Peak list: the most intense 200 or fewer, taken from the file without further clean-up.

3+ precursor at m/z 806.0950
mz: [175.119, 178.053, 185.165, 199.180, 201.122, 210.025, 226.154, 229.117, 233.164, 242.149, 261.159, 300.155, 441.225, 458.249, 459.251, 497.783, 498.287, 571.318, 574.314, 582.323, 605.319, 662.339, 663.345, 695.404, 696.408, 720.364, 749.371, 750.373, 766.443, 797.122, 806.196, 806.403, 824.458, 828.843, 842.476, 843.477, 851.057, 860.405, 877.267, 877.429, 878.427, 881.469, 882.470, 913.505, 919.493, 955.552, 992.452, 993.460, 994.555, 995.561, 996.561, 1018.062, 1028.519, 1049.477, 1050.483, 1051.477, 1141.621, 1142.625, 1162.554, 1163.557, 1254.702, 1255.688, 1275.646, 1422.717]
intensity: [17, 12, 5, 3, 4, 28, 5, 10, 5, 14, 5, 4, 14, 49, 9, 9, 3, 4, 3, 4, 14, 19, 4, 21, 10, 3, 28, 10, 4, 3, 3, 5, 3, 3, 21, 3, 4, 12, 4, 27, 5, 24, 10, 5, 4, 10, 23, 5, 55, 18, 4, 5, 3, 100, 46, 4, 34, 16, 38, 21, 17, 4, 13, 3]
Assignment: VEAPKGELGIFLIGDQSGFPWR, probability 98%
PTMs: none
Formula: C113H170N28O31
Calculated mass: 2415.2587 Da
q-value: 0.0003
Protein match: NAD(P)H-quinone oxidoreductase subunit H, chloroplastic (ndhH, P56753)
Protein positions: 330-351
Organism: Arabidopsis thaliana
Order not fixed by the main ion series: V1-E2, P4-G6, E7-G9, P20-W21
Labelled peaks:
y1	175.12
a2	201.12
internal PK	226.15
b2	229.12
internal IF-CO	233.16
internal IF	261.16
b3	300.16
y3-NH3	441.23
y3	458.25
y3 isotope	459.25
b10++	497.78
b10++ isotope	498.29
b11++	571.32
b6	582.32
y4	605.32
y5	662.34
y5 isotope	663.35
y6	749.37
y6 isotope	750.37
y7-NH3	860.41
y7	877.43
y7 isotope	878.43
b9	881.47
b9 isotope	882.47
y8	992.45
y8 isotope	993.46
b10	994.56
b10 isotope	995.56
b10 2nd isotope	996.56
y9	1049.48
y9 isotope	1050.48
y9 2nd isotope	1051.48
b11	1141.62
b11 isotope	1142.63
y10	1162.55
y10 isotope	1163.56
b12	1254.70
y11	1275.65
y12	1422.72

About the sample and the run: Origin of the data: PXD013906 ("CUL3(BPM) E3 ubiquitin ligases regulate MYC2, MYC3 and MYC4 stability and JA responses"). Derived from Arabidopsis thaliana. Sample conditions: material: seedlings; genotype: 35S:GFP-BPM6 overexpression; extract: co-immunoprecipitation. The proteins had been digested by trypsin. Spectra were acquired on Q Exactive.